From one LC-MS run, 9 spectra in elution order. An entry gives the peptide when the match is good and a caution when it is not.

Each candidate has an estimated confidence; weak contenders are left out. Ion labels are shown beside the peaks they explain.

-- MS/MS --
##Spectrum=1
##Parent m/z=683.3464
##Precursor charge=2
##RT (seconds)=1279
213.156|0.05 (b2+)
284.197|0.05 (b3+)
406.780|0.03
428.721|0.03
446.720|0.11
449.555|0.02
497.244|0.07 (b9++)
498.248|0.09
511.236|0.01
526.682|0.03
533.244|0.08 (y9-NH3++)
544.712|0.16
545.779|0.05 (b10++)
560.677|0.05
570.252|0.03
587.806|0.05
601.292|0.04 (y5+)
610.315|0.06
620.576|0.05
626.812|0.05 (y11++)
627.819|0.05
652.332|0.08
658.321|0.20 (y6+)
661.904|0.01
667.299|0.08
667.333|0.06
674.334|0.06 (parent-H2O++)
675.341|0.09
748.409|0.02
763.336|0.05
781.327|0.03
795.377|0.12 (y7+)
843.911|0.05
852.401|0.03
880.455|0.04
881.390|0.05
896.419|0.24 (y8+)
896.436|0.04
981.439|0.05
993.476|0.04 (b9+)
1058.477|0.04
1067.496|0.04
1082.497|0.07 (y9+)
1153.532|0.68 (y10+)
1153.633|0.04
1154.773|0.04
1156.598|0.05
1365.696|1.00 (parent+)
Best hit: LVAWTHGNNPEK (firm)
Precursor mass error: -4.0 ppm
Measured neutral mass: 1364.678 Da

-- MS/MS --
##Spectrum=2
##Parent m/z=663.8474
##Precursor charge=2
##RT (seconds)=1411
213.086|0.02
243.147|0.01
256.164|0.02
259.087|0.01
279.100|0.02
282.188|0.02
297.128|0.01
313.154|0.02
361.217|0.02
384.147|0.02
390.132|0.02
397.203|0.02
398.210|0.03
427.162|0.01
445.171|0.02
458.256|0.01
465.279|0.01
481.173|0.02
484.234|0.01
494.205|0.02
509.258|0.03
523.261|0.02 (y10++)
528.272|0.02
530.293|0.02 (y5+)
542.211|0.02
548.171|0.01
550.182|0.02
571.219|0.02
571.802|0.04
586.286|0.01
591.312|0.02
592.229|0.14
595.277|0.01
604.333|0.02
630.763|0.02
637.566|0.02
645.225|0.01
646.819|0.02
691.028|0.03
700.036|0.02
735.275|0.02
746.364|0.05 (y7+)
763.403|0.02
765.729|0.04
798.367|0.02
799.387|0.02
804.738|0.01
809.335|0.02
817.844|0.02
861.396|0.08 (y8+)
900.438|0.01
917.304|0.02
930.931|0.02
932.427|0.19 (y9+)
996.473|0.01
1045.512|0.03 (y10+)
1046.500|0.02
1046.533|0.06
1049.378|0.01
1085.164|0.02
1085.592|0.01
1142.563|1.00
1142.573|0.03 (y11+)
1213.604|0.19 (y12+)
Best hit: IAPLADSQ[Deamidated]ANPTK (good)
Precursor mass error: -1.8 ppm
Measured neutral mass: 1325.680 Da

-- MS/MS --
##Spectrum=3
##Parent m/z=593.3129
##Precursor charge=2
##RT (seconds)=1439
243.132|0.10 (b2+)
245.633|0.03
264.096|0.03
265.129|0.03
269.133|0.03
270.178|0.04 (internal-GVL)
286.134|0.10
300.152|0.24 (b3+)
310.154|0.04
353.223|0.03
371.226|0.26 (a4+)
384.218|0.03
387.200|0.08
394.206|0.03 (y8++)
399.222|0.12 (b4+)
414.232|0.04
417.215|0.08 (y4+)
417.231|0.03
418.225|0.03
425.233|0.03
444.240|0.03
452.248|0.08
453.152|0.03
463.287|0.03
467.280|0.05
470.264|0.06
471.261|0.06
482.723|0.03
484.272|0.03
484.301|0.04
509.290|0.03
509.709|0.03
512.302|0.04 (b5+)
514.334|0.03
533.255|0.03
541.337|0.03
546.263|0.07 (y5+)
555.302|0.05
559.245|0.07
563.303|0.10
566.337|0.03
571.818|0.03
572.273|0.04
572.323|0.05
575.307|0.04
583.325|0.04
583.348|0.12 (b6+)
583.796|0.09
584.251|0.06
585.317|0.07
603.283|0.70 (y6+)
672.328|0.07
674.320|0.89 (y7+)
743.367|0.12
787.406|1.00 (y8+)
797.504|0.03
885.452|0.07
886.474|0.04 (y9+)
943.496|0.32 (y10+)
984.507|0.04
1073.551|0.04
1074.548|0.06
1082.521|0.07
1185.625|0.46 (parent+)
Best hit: LEGVLAGEGQGR (firm)
Precursor mass error: -3.1 ppm
Measured neutral mass: 1184.611 Da

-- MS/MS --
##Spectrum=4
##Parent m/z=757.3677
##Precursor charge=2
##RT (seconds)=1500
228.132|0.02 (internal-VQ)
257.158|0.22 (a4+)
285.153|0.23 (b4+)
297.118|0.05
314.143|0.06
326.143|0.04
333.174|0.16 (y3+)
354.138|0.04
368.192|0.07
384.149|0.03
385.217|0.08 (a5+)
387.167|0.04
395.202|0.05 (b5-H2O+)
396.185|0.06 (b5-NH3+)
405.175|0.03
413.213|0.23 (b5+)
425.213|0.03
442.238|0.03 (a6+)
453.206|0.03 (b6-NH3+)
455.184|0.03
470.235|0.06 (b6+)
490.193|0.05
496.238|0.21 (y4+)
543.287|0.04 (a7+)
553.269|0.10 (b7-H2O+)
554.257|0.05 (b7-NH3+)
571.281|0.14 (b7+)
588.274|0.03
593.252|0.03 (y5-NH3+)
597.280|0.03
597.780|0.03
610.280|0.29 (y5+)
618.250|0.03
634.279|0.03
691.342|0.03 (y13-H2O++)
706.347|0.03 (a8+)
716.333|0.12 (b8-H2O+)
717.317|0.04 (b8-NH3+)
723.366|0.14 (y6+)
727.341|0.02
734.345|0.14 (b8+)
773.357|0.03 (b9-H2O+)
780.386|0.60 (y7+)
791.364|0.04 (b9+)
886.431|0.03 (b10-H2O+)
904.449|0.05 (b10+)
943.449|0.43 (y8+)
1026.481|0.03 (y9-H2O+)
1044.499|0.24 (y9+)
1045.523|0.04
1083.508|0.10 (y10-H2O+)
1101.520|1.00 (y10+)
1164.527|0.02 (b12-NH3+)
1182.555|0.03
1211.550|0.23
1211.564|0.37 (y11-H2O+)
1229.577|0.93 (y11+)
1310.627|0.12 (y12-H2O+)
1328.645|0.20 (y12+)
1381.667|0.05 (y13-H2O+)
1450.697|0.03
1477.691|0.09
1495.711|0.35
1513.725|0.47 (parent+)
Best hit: GGAVQGTYGLNYGEK (firm)
Precursor mass error: -0.0 ppm
Measured neutral mass: 1512.721 Da

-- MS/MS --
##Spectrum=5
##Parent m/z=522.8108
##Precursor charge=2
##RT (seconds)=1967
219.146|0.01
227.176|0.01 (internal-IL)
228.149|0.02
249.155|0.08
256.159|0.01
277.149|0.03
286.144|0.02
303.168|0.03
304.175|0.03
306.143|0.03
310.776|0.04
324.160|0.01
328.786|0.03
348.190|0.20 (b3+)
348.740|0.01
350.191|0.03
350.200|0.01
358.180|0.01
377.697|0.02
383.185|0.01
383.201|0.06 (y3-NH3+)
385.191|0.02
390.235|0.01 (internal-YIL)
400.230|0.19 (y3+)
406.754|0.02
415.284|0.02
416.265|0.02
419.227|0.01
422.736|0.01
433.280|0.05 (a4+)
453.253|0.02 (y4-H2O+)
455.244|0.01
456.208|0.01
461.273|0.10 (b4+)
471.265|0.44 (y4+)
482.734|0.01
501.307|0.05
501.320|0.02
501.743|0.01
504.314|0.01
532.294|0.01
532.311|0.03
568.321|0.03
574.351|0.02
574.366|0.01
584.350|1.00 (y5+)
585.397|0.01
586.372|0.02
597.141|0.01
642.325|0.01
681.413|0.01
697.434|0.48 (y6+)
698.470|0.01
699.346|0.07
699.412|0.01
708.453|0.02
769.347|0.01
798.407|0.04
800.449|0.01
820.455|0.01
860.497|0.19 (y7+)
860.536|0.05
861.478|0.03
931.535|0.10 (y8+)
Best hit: LAYILAPQR (firm)
Precursor mass error: -5.5 ppm
Measured neutral mass: 1043.607 Da

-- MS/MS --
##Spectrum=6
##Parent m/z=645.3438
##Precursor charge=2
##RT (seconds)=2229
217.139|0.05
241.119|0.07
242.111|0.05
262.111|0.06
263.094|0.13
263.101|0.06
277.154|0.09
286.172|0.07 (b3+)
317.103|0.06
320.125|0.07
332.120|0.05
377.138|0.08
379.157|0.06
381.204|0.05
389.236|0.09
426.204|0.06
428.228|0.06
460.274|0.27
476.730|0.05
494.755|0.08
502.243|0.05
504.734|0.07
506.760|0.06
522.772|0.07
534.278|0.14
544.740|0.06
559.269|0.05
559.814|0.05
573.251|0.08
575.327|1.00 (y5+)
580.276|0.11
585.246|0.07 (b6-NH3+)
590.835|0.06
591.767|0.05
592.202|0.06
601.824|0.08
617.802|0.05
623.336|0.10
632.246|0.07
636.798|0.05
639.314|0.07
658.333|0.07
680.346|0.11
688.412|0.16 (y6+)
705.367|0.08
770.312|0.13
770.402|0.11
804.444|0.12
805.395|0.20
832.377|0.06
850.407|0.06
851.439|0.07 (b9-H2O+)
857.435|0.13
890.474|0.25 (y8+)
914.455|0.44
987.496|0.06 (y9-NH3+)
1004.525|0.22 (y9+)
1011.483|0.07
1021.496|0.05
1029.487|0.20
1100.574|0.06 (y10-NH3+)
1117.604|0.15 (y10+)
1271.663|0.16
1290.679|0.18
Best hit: TAINSDLPGFVR (good)
Precursor mass error: -3.5 ppm
Measured neutral mass: 1288.673 Da

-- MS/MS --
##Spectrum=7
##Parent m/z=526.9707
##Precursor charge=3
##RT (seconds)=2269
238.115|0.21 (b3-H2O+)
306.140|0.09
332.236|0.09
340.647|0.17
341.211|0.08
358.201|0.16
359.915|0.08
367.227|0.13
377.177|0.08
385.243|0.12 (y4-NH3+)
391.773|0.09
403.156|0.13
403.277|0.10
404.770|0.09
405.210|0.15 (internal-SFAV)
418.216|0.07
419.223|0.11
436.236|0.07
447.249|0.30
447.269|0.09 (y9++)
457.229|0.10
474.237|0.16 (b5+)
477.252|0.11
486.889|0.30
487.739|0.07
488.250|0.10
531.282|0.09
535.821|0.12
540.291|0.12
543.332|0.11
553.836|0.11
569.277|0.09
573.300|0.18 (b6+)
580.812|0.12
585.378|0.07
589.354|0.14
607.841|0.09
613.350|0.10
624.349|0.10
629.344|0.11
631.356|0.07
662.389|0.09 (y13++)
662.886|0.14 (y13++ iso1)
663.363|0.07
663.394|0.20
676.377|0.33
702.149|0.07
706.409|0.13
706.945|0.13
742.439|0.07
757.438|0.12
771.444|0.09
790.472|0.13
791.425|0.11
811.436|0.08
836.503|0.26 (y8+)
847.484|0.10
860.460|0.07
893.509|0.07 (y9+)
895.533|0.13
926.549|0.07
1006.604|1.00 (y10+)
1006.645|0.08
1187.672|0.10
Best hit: PASFAVLGPHTVALAK (fair)
Measured neutral mass: 1577.890 Da

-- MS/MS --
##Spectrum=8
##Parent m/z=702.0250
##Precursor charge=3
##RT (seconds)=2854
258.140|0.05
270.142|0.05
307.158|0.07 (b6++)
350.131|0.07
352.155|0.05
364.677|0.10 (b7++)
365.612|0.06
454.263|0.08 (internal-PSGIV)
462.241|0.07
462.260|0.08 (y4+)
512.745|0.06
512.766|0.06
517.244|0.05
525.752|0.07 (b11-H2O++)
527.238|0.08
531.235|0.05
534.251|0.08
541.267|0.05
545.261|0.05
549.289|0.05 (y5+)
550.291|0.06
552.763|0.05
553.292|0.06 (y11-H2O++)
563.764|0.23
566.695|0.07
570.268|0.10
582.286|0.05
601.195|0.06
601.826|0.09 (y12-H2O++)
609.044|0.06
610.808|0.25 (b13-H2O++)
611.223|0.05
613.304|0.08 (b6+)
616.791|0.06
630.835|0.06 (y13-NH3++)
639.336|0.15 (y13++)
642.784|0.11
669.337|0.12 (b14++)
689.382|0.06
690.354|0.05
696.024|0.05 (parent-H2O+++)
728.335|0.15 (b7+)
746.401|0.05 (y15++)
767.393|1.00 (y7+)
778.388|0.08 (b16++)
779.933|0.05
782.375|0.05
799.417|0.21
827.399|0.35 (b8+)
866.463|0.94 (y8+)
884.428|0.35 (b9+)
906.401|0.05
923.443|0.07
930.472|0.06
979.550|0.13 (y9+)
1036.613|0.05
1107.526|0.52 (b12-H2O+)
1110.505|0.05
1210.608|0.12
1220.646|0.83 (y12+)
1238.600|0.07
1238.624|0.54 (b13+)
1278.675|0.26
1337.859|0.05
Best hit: GHVTAFDVGPSGIVFASDSLK (good)
Precursor mass error: -5.0 ppm
Measured neutral mass: 2103.053 Da

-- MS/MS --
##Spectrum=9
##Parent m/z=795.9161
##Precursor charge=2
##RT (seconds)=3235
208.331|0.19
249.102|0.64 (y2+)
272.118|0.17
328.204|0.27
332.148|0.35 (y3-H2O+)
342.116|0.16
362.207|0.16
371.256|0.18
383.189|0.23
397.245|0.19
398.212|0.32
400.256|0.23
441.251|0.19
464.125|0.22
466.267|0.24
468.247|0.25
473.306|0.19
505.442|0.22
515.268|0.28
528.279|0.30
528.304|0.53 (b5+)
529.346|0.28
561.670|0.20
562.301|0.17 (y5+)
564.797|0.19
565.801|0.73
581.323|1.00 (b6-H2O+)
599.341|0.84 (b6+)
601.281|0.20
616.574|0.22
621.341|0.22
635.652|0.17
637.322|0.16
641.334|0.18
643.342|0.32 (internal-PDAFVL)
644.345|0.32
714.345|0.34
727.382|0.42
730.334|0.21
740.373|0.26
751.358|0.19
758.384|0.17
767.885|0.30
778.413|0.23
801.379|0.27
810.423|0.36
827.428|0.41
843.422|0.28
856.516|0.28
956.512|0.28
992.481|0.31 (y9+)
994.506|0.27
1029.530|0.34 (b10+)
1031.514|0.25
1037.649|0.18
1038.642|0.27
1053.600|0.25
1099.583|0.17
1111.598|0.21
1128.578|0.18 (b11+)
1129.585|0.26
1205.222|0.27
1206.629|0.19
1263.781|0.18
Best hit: LTIAEAPDAFVLTTE (tentative)
Measured neutral mass: 1589.818 Da

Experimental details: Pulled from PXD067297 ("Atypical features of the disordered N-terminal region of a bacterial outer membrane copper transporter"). The sample was taken from Caulobacter vibrioides NA1000. The proteins had been digested by trypsin. The spectra were recorded on timsTOF Pro.